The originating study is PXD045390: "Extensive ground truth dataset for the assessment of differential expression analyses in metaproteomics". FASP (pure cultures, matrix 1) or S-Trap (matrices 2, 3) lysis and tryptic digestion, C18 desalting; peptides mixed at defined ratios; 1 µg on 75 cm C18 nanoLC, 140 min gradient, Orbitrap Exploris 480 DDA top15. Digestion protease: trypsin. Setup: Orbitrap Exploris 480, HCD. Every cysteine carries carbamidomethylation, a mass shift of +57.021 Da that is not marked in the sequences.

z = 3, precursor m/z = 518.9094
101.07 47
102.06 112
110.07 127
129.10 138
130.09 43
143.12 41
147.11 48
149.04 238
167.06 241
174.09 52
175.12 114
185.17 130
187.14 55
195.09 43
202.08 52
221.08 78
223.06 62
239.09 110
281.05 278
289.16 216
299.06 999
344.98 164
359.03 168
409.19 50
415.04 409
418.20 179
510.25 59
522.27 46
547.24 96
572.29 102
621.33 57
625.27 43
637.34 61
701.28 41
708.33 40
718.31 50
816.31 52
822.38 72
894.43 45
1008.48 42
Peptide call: IVGHDVTN[+0.9840]GNEEGGR (firm, 98%)
PTMs: deamidation on N8
Precursor mass error: -0.4 ppm
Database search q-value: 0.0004
Observed mass: 1553.706 Da
Order not fixed by the main ion series: I1-D5, T7-N8
What each peak is:
102.06  imm. E
110.07  imm. H
175.12  y1
185.17  a2
289.16  y3
409.19  int(VGHD)
418.20  y4
522.27  b5
547.24  y5
621.33  b6
625.27  b12-NH3++
701.28  y7-NH3
718.31  y7
816.31  y8-NH3
894.43  b9
1008.48  b10